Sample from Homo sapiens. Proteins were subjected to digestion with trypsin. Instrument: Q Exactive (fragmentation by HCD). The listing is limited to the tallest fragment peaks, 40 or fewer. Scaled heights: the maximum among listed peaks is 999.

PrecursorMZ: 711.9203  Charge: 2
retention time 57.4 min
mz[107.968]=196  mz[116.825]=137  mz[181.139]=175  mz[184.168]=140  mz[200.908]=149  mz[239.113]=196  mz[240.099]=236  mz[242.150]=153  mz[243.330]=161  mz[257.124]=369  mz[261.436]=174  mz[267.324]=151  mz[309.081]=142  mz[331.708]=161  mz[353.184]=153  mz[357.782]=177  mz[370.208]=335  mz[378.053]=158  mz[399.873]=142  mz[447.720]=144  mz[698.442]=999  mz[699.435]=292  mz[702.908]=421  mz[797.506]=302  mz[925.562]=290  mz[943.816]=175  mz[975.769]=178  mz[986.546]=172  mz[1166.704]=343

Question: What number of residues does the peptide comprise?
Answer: A total of 12 residues.

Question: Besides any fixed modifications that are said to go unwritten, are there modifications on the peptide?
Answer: Yes. What should be reported: a heavy SILAC label on R12.

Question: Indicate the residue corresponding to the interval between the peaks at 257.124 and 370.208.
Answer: Spacing 113.084 -> leucine or isoleucine (L/I), residue mass 113.084.

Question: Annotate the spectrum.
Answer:
- y_1, 181.139
- y_6, 698.442
- y_7, 797.506
- y_8, 925.562
- y_10, 1166.704
- b_2, 257.124
- b_3, 370.208
- b_2-H2O, 239.113
- b_2-NH3, 240.099
- b_3-NH3, 353.184
- precursor-H2O++, 702.908
- internal QL, 242.150

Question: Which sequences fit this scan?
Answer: QQLQQVPGLLHR[+6.0201] (secure)

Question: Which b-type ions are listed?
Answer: b2 and b3.

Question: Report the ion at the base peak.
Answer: mz=698.442; ion=y_6; description=the last 6 residues (PGLLHR), charge 1+

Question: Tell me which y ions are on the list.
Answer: y1, y6, y7, y8 and y10.

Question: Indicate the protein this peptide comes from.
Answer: Tubulin--tyrosine ligase-like protein 12 (TTLL12, Q14166), residues 133 to 144.